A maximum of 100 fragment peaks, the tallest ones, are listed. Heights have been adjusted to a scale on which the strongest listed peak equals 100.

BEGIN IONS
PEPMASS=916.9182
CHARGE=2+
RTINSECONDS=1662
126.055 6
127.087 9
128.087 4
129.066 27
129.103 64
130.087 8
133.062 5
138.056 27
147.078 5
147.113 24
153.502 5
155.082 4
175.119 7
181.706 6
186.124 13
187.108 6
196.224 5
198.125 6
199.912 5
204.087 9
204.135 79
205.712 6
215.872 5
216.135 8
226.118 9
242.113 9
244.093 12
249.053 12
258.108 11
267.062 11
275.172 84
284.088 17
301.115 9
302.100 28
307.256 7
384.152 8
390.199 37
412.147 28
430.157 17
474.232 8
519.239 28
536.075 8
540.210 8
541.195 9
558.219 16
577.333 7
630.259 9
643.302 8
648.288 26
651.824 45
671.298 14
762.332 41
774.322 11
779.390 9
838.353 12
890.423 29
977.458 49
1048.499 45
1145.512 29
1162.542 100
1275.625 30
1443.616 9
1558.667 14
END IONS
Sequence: GAEGDQINASKNEEDAGK
Match probability: 0.99
Formula: C72H117N23O33
Theoretical neutral mass: 1831.8184 Da
Cleavages seen: 15 of 17
Protein: Heterogeneous nuclear ribonucleoprotein A/B (HNRNPAB, Q99729)
Position in protein: 53-70
Organism: Homo sapiens
Precursor neutral mass: 1831.822 Da
Residues whose order the peaks leave open: G1-A2, G4-D5
Fragment ions: 147.113 y1, 204.135 y2, 275.172 y3, 390.199 y4, 519.239 y5, 648.288 y6, 762.332 y7, 890.423 y8, 977.458 y9, 1048.499 y10, 1162.542 y11, 1275.625 y12, 129.066 b2, 258.108 b3, 430.157 b5, 558.219 b6, 671.298 b7, 1443.616 b14, 1558.667 b15, 129.103 y1-18, 130.087 y1-17, 186.124 y2-18, 187.108 y2-17, 1145.512 y11-17, 412.147 b5-18, 540.210 b6-18, 541.195 b6-17, 643.302 a7, 198.125 int SK-18, 216.135 int SK, 244.093 int DQ, 284.088 int EGD-18, 301.115 int GDQ, 302.100 int EGD

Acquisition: Organism: Homo sapiens. Fragmentation = HCD.